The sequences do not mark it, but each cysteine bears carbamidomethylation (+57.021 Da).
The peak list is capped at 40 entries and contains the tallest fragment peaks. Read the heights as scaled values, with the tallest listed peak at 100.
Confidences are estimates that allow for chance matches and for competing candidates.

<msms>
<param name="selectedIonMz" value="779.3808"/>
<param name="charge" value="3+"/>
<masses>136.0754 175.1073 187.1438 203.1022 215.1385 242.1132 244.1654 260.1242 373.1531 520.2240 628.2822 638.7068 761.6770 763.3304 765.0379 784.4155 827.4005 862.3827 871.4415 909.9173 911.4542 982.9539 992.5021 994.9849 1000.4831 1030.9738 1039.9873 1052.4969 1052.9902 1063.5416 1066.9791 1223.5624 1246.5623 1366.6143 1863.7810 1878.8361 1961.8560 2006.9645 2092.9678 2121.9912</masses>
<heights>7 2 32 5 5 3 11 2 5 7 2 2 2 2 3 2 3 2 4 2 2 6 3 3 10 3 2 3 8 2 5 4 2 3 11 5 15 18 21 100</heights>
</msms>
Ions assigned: no ion series assigned
Best hit: not identified

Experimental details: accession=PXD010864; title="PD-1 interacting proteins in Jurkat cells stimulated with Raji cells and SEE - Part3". Source organism: Homo sapiens. The sample: strain: Jurkat T cells with Raji B cells; material: cell lysate; extract: Strep-Tactin affinity purification of PD-1 complexes. Protease for the digest: trypsin. Spectra from Orbitrap Fusion Lumos. Peaks come from MaxQuant's processed lists, in which most multiply charged fragments are given as 1+.